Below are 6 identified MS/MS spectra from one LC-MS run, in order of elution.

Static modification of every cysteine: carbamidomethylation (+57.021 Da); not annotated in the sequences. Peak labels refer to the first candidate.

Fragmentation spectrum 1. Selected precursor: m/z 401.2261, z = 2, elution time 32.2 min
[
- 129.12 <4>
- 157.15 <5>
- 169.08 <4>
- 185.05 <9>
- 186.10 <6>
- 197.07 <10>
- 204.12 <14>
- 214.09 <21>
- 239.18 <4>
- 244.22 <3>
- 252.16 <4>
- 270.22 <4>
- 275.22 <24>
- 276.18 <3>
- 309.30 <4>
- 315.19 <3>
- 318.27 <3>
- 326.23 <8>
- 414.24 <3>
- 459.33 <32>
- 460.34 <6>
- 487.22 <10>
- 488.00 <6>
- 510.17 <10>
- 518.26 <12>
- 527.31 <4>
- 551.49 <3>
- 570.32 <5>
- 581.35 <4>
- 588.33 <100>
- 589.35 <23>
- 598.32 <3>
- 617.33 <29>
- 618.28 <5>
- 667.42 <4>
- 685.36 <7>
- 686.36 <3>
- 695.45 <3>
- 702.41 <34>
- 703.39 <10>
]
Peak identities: 204.12 y2 +GK, 275.22 y3 +A, 459.33 y5 +AL, 588.33 y6 +E, 702.41 y7 +N, 214.09 b2 +VN, 414.24 b4 +EA, 527.31 b5 +L, 598.32 b6 +A, 129.12 y1-H2O, 685.36 y7-NH3, 197.07 b2-NH3, 326.23 b3-NH3, 510.17 b5-NH3, 581.35 b6-NH3, 315.19 a3, 460.34 y5 iso1, 589.35 y6 iso1, 686.36 y7-NH3 iso1, 703.39 y7 iso1
Sequence: VNEALAGK (0.99)

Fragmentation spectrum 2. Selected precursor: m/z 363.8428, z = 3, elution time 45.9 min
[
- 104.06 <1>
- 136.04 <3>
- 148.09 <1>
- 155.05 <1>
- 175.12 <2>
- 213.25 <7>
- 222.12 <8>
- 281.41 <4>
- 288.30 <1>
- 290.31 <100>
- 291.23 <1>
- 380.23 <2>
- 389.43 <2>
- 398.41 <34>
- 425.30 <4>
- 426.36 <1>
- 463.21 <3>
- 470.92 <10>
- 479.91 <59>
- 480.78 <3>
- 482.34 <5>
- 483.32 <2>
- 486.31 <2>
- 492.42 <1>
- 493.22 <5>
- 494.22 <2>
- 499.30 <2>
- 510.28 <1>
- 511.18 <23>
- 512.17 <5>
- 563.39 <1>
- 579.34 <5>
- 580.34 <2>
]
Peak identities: 425.30 y3 +HIR, 213.25 y3(2+), 482.34 y4 +G, 579.34 y5 +P, 290.31 y5(2+), 398.41 y7(2+) +TD, 479.91 y8(2+) +Y, 511.18 b4, 470.92 y8-H2O(2+), 493.22 b4-H2O, 136.04 imm. Y, 426.36 y3 iso1, 494.22 b4-H2O iso1, 512.17 b4 iso1, 580.34 y5 iso1
Sequence: MYTDPGHIR (0.99)

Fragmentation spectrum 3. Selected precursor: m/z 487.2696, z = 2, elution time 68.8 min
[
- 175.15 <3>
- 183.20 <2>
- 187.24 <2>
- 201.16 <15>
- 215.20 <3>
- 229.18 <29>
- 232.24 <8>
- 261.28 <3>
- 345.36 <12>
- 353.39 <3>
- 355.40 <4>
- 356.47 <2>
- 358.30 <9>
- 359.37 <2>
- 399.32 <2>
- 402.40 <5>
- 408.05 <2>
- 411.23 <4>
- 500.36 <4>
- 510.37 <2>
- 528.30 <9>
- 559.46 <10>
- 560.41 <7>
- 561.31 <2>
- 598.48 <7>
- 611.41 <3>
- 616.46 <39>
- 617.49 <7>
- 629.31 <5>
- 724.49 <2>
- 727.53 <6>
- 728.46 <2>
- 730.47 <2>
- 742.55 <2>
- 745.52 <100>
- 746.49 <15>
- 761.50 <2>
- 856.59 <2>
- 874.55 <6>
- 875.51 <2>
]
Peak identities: 175.15 y1 +R, 232.24 y2 +G, 345.36 y3 +L, 559.46 y5 +LT, 616.46 y6 +G, 745.52 y7 +E, 874.55 y8 +E, 229.18 b2 +VE, 358.30 b3 +E, 528.30 b5 +GL, 629.31 b6 +T, 742.55 b7 +L, 215.20 y2-NH3, 598.48 y6-H2O, 727.53 y7-H2O, 510.37 b5-H2O, 611.41 b6-H2O, 724.49 b7-H2O, 201.16 a2, 500.36 a5, 359.37 b3 iso1, 617.49 y6 iso1, 746.49 y7 iso1, 875.51 y8 iso1
Sequence: VEEGLTLGR (0.99)

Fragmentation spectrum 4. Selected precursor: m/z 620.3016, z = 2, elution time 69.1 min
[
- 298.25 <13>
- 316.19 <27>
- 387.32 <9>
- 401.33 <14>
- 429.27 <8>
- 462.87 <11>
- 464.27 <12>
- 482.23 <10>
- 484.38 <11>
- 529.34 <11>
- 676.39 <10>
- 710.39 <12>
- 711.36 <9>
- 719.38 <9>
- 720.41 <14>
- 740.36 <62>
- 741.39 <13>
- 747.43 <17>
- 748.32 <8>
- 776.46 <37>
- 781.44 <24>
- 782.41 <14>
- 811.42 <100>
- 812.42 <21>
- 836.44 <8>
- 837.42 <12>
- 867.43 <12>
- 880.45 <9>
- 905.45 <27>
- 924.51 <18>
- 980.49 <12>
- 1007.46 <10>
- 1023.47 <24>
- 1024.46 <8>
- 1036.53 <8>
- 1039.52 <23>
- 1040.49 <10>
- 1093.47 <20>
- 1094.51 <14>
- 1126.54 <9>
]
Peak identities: 464.27 y4, 740.36 y6 +M(ox)E, 811.42 y7 +A, 924.51 y8 +L, 462.87 y8(2+), 1039.52 y9 +D, 1126.54 y10 +S, 316.19 b3 +LSD, 429.27 b4 +L, 776.46 b7 +AM(ox)E, 980.49 b9 +M(ox)G, 1093.47 b10 +L, 298.25 b3-H2O, 482.23 b5-H2O, 905.45 b8-H2O, 401.33 a4, 741.39 y6 iso1, 812.42 y7 iso1, 1040.49 y9 iso1, 1094.51 b10 iso1
Sequence: LSDLAM(ox)EM(ox)GLK (0.99)

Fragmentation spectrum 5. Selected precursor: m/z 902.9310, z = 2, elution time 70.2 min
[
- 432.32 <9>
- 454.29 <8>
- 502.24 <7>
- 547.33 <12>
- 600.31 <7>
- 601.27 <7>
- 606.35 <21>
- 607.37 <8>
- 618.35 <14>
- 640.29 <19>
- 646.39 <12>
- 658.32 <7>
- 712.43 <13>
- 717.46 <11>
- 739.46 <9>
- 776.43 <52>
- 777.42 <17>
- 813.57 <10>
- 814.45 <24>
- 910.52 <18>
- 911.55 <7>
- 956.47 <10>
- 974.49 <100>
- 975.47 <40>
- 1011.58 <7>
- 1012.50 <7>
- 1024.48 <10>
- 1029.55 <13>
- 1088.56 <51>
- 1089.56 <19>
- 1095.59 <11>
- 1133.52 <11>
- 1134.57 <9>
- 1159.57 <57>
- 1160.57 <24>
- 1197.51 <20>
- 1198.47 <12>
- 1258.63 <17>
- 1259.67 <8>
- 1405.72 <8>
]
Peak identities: 776.43 y6, 974.49 y8 +PT, 1088.56 y9 +N, 1159.57 y10 +A, 1258.63 y11 +V, 1405.72 y12 +F, 547.33 b5, 646.39 b6 +V, 717.46 b7 +A, 1029.55 b10 +NPT, 956.47 y8-H2O, 814.45 b8-NH3, 910.52 b9-H2O, 1011.58 b10-H2O, 618.35 a6, 777.42 y6 iso1, 975.47 y8 iso1, 1089.56 y9 iso1, 1160.57 y10 iso1, 1259.67 y11 iso1
Sequence: VDGQFVANPTPQQM(ox)EK (0.90)

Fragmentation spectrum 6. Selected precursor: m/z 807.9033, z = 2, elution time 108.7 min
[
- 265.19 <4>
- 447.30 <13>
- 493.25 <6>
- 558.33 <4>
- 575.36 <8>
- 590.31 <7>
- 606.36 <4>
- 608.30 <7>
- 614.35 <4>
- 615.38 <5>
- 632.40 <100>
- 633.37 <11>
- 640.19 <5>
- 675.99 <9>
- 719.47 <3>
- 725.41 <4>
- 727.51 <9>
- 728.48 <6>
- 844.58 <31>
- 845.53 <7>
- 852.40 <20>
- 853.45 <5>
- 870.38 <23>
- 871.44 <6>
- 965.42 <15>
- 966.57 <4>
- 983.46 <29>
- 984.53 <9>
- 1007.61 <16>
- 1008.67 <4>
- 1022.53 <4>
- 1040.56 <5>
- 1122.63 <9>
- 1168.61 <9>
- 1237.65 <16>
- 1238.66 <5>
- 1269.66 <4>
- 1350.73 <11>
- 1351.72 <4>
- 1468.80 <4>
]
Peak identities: 447.30 y4, 575.36 y5 +Q, 632.40 y6 +G, 844.58 y8 +VI, 1007.61 y9 +Y, 1122.63 y10 +D, 1237.65 y11 +D, 1350.73 y12 +L, 675.99 y12(2+), 265.19 b2 +TY, 493.25 b4 +LD, 608.30 b5 +D, 870.38 b7 +YV, 983.46 b8 +I, 1040.56 b9 +G, 1168.61 b10 +Q, 1269.66 b11 +T, 1468.80 b13 +QA, 558.33 y5-NH3, 614.35 y6-H2O, 615.38 y6-NH3, 727.51 y7-H2O, 590.31 b5-H2O, 852.40 b7-H2O, 965.42 b8-H2O, 1022.53 b9-H2O, 633.37 y6 iso1, 845.53 y8 iso1, 871.44 b7 iso1, 966.57 b8-H2O iso1, 984.53 b8 iso1, 1008.67 y9 iso1, 1238.66 y11 iso1, 1351.72 y12 iso1
Sequence: TYLDDYVIGQTQAK (0.99)

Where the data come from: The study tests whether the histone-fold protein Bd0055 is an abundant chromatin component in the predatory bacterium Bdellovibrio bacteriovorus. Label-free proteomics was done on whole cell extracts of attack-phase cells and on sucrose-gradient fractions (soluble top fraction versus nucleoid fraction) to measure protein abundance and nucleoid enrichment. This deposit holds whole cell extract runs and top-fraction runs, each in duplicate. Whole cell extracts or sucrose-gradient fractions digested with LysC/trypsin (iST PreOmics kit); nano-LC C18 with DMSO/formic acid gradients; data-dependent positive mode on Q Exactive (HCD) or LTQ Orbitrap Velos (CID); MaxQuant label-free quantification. Experimental condition: organism: Bdellovibrio bacteriovorus; material: cells; extract: sucrose gradient top fraction (soluble cytosolic proteins); method: LTQ Orbitrap Velos, CID, 120 min stepped gradient. Protein digestion was performed with trypsin. Acquired with CID fragmentation. The fragment scans are low resolution (about ±0.5 m/z).